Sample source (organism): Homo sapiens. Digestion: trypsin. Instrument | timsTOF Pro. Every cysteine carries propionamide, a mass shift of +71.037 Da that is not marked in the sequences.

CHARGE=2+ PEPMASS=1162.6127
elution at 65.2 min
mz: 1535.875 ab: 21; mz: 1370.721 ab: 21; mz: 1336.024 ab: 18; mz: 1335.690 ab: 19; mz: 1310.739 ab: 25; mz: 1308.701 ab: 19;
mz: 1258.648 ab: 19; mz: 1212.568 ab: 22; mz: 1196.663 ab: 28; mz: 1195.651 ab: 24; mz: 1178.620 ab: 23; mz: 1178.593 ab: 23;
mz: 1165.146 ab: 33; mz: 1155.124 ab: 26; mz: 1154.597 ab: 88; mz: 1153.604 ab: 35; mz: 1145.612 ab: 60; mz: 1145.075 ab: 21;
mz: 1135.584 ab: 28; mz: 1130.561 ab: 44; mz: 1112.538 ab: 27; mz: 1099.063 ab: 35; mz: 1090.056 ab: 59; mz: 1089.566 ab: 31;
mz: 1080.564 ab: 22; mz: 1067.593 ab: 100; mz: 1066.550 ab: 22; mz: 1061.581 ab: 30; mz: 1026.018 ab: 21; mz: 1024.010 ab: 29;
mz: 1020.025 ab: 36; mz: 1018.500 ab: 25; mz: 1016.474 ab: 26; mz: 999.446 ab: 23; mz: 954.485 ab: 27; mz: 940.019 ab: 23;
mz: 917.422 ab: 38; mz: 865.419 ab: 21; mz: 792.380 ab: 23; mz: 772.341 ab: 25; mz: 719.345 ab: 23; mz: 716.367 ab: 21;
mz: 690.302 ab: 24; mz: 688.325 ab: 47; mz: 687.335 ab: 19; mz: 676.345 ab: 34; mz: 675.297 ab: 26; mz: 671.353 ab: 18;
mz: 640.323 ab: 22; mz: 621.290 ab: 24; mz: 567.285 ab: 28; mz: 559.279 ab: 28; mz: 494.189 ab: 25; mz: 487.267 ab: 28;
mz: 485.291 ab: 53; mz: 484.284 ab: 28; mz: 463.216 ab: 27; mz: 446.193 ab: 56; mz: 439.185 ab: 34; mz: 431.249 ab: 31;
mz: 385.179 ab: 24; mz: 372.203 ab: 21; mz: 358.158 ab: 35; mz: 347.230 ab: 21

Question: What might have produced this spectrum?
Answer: SDKDLETQVIQLNEQVHSLK [99%]

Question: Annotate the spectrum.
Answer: 347.230 [y3]; 446.193 [b4]; 484.284 [y4]; 559.279 [b5]; 688.325 [b6]; 772.341 [b7-NH3]; 917.422 [b8]; 940.019 [y16++]; 954.485 [y8]; 999.446 [b9-NH3]; 1016.474 [b9]; 1024.010 [b18-H2O++]; 1061.581 [y18++]; 1067.593 [y9]; 1080.564 [b19-H2O++]; 1089.566 [b19++]; 1112.538 [b10-NH3]; 1153.604 [precursor-H2O++]; 1178.620 [y10-NH3]; 1195.651 [y10]; 1196.663 [y10 13C]; 1308.701 [y11]; 1370.721 [b12]; 1535.875 [y13]

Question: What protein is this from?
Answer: Microtubule-associated protein RP/EB family member 2 (MAPRE2, Q15555), residues 236 to 255.

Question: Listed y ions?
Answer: y3, y4, y8, y9, y10, y11, y13, y16 and y18.

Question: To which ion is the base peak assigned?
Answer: The ion observed at m/z 1067.593 is y9. It represents the last 9 residues (LNEQVHSLK), charge 1+.